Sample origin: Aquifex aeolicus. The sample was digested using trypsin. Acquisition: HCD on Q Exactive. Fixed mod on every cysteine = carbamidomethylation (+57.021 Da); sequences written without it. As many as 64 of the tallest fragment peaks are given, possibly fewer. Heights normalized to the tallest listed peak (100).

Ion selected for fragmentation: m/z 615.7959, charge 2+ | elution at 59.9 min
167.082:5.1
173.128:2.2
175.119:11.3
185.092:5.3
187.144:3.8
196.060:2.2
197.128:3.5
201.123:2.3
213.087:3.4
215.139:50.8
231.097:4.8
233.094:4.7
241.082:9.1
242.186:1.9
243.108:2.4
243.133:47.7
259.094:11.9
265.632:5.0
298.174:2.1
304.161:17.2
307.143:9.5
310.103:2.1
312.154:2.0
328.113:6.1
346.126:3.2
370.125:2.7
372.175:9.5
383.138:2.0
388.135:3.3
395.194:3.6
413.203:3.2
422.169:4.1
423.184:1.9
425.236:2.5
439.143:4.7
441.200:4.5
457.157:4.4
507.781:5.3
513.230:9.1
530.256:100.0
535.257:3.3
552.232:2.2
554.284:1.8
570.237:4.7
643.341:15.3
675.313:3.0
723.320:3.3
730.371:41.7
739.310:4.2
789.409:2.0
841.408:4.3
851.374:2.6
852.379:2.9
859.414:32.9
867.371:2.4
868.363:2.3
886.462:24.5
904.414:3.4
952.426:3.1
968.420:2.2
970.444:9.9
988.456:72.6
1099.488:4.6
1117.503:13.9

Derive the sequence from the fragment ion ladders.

Since the precursor at m/z 615.7959 has charge 2+, its neutral mass is 1229.577 Da.

y series | from C-terminus | start H2O + H+ (19.018):
y1 175.119: +156.101 = R
y2 304.161: +129.042 = E
y4 530.256: +226.095 = a gap that could be E + P
y5 643.341: +113.085 = L/I
y6 730.371: +87.030 = S
y7 859.414: +129.043 = E
y8 988.456: +129.042 = E
y9 1117.503: +129.047 = E
Delta (MH+ - last y): 113.08 = L/I

Starting from a proton (1.007), the b series reads from the N-terminus:
b2 243.133: +242.126 = a gap that could be E + L/I, or K + N
b3 372.175: +129.042 = E

That gives LEEESL<226.095>ER; these steps do not settle the rest. Read L as L or I.

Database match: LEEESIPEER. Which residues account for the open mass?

226.095 Da is PE, whose residues add up to 226.095.
Its calculated mass is 1229.578 Da, and the precursor gives 1229.577.

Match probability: 0.99
Identified fragments: y1 at 175.119; y2 at 304.161; y4 at 530.256; y5 at 643.341; y6 at 730.371; y7 at 859.414; y8 at 988.456; y9 at 1117.503; b2 at 243.133; b3 at 372.175; y4-NH3 at 513.230; y7-H2O at 841.408; y8-H2O at 970.444; y9-H2O at 1099.488; b5-H2O at 570.237; a2 at 215.139; internal-SI-CO at 173.128; internal-SI at 201.123; internal-EE-CO at 231.097; internal-EE-H2O at 241.082; internal-EE at 259.094; internal-SIP at 298.174; internal-EES-H2O at 328.113; internal-EES at 346.126; internal-EEE-H2O at 370.125; internal-EEE at 388.135